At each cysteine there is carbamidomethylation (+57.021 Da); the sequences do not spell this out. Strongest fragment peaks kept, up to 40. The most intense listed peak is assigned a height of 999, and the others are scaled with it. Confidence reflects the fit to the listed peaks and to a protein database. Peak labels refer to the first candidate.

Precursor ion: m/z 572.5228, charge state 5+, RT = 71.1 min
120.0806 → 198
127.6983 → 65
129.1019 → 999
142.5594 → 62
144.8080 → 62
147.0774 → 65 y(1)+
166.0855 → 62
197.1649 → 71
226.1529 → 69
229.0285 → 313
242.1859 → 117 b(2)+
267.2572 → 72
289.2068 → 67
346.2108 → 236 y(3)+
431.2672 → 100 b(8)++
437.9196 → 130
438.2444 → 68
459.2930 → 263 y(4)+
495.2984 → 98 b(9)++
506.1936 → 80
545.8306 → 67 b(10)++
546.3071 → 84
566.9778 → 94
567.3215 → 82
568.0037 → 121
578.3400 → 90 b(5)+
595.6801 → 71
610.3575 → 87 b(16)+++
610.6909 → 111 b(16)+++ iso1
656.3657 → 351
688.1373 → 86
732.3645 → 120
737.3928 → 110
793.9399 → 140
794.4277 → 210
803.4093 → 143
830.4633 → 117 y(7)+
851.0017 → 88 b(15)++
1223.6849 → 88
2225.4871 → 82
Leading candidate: KLQAHLVAQTNLLRNQAEEELIKAQ - fairly high
PTMs: none; Calculated mass: 2857.5774 Da; Matched intensity: 26%; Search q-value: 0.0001

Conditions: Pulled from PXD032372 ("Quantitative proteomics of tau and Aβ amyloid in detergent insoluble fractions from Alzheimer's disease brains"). The sample comes from Homo sapiens. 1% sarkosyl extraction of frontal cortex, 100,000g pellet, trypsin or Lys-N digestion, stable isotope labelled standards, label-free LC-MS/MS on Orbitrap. Sample conditions: material: frontal cortex; clinical group: Alzheimer's disease. The peptides result from digestion with Lys-N. Fragmentation by HCD; spectra measured on Orbitrap Eclipse.